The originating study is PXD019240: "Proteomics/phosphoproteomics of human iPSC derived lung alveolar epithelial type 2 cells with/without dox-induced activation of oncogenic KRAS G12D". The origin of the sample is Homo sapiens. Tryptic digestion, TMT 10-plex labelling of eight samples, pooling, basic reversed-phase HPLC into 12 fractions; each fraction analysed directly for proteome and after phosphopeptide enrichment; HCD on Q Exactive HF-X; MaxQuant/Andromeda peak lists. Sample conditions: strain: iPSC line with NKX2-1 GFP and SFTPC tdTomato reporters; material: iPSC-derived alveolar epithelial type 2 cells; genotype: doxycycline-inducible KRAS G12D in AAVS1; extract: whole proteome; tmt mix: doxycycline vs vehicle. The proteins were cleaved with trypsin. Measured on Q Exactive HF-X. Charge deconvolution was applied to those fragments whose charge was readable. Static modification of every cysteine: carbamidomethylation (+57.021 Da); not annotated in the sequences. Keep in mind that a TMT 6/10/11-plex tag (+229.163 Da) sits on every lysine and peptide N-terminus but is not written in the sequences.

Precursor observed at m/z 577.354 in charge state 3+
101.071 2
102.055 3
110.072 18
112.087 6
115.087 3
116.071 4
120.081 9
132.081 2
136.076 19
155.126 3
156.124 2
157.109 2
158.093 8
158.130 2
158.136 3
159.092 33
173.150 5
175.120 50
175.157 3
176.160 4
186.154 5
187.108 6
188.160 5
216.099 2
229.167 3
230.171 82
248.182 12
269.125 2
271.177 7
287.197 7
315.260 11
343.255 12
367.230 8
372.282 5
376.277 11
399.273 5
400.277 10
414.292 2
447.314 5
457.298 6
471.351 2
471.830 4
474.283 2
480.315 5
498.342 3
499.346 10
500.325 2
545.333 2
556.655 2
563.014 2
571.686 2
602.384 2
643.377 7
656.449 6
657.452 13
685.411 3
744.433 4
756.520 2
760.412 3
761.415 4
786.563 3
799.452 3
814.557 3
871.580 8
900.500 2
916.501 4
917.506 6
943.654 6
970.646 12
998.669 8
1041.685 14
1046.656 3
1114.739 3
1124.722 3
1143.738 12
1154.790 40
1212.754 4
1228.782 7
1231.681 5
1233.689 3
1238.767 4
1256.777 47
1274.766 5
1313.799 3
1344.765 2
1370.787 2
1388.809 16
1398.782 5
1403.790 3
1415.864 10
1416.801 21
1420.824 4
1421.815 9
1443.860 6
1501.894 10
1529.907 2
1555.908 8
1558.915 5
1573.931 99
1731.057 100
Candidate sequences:
  INKGVATNWLR	99%
Mods: only the fixed ones
Share of listed intensity explained: 34%
Protein: NADPH--cytochrome P450 reductase (POR, P16435)
Taxon: Homo sapiens
Matched peaks: 112.087 = Imm-R-NH3; 157.109 = y1-H2O; 158.093 = y1-NH3; 159.092 = Imm-W; 175.120 = y1; 230.171 = cleaved tag; 271.177 = y2-NH3; 315.260 = a1; 343.255 = b1; 399.273 = b3-NH3 2+; 457.298 = b2; 474.283 = y3; 760.412 = y6; 786.563 = a3; 814.557 = b3; 871.580 = b4; 916.501 = y8; 970.646 = b5; 1041.685 = b6; 1124.722 = b7-H2O; 1228.782 = a8; 1238.767 = b8-H2O; 1256.777 = b8; 1370.787 = y10-NH3